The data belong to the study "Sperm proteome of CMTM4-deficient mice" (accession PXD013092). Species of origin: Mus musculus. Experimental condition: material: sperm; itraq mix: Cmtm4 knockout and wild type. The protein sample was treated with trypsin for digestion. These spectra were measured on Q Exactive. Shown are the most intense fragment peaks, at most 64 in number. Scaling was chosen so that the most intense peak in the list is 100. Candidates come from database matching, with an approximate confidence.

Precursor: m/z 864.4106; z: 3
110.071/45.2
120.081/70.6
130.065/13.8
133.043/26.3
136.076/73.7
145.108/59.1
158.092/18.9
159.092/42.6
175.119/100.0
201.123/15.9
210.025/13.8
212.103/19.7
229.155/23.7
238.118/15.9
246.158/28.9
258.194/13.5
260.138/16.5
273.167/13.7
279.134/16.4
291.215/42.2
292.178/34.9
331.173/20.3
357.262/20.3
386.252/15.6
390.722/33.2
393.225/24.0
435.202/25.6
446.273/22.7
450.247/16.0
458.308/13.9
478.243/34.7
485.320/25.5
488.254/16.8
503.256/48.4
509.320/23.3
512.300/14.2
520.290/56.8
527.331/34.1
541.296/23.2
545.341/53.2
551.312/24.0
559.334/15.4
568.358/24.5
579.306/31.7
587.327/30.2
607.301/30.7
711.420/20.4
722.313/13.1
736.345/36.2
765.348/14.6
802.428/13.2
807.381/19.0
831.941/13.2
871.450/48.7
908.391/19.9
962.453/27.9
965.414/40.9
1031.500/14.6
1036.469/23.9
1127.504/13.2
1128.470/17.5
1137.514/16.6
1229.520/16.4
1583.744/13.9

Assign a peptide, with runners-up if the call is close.
[iTRAQ4plex]-LVTSPC[Carbamidomethyl]C[Carbamidomethyl]IVTSTYGWTAN[Deamidated]MER, 95%

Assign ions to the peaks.
133.043 (Imm-C(cam)), 136.076 (Imm-Y), 145.108 (cleaved tag), 158.092 (y1-NH3), 159.092 (Imm-W), 175.119 (y1), 258.194 (b1), 357.262 (b2), 435.202 (y3), 458.308 (b3), 527.331 (b4-H2O), 545.341 (b4), 722.313 (y6), 802.428 (b6), 908.391 (y7), 962.453 (b7), 965.414 (y8), 1128.470 (y9), 1229.520 (y10)

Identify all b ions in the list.
b1, b2, b3, b4, b6 and b7.

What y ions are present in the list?
y1, y3, y6, y7, y8, y9 and y10.

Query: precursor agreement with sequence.
The m/z should be 864.4069 in theory, so the error is +4.3 ppm.

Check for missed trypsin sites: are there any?
None were missed.